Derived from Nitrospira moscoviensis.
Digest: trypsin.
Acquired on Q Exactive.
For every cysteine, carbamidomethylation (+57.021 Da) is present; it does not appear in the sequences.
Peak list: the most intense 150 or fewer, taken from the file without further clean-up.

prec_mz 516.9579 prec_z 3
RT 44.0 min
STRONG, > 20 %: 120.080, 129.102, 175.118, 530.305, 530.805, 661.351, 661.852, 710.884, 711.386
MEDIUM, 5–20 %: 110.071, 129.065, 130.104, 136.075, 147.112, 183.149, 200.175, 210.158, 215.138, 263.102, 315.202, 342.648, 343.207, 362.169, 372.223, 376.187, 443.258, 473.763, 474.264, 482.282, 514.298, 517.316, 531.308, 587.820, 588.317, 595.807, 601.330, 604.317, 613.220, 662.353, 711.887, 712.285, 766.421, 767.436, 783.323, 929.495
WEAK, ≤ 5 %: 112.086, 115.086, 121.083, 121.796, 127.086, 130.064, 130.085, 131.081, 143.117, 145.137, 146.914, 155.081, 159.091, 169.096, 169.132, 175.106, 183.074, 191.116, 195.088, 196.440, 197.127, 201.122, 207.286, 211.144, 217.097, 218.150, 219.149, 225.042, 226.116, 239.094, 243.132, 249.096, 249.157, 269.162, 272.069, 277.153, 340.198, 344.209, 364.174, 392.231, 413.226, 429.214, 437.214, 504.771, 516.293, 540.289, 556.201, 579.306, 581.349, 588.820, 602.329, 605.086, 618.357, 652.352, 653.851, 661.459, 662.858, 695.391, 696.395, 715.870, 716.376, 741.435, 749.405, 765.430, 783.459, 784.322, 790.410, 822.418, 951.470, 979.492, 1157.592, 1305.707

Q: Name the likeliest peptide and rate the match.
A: KVFDLYANVRPAR (confidence 0.99)

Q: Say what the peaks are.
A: 175.118 (y1); 343.207 (y3); 783.459 (y7); 392.231 (y7^2); 473.763 (y8^2); 530.305 (y9^2); 587.820 (y10^2); 661.351 (y11^2); 710.884 (y12^2); 482.282 (y4-NH3); 581.349 (y5-NH3); 695.391 (y6-NH3); 929.495 (y8-NH3); 1157.592 (y10-NH3); 579.306 (y10-NH3^2); 210.158 (b2-H2O); 211.144 (b2-NH3); 200.175 (a2); 169.096 (int(PA)); 249.157 (int(LY-CO)); 263.102 (int(FD)); 277.153 (int(LY)); 362.169 (int(VFD)); 376.187 (int(FDL)); 112.086 (immonium R-NH3); 120.080 (immonium F); 136.075 (immonium Y); 121.083 (immonium F+i); 344.209 (y3+i); 474.264 (y8^2+i); 530.805 (y9^2+i); 531.308 (y9^2+2i); 588.317 (y10^2+i); 588.820 (y10^2+2i); 661.852 (y11^2+i); 662.353 (y11^2+2i); 662.858 (y11^2+3i); 696.395 (y6-NH3+i); 711.386 (y12^2+i); 711.887 (y12^2+2i)

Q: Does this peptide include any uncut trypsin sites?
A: 1, located after K1.

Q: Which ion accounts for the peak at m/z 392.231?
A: At m/z 392.231: y7^2, corresponding to the last 7 residues (ANVRPAR), charge 2+.